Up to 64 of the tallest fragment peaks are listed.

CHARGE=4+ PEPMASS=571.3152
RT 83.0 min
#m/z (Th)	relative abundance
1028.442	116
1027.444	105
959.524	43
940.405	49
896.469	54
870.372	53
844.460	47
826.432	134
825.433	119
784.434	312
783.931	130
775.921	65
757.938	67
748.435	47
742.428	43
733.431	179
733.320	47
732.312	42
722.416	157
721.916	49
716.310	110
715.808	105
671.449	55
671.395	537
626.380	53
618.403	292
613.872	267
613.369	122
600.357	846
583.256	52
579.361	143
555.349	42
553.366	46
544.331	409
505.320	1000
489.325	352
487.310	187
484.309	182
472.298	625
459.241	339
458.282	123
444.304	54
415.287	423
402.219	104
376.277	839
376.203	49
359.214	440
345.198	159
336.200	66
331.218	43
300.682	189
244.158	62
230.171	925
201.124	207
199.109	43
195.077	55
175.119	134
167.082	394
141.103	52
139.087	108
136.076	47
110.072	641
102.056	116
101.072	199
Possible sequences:
1. [+229.1629]-ELQAAGK[+229.1629]S[+79.9663]PEDLEK[+229.1629], secure
Elemental formula: C88[13C]12H168N20[15N]3O34P
Precursor mass error: +6.2 ppm
Intensity explained: 55%
Measured neutral mass: 2281.232 Da
Residues the ladder does not order: G6-S8, P9-E10
Peak assignments: immonium Q at 101.072 | immonium E at 102.056 | tag ion at 230.171 | y2-H2O++ at 244.158 | a1 at 331.218 | b1 at 359.214 | y1 at 376.277 | int. GK[+229.1629] at 415.287 | a2 at 444.304 | b2 at 472.298 | y2-H2O at 487.310 | y2 at 505.320 | b3 at 600.357 | b8-H3PO4++ at 613.369 | y3 at 618.403 | b4 at 671.395 | y9-H3PO4++ at 721.916 | y4 at 733.431 | b5 at 742.428 | b11-H3PO4++ at 783.931 | y5-H2O at 844.460 | y6 at 959.524

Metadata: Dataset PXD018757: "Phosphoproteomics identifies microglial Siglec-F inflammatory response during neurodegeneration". Sampled organism(s): Mus musculus. Sample details: method: TMT labelled, phosphopeptide enrichment, LC-MS/MS. Proteolysis was carried out with trypsin. Tandem mass spectra were obtained by HCD.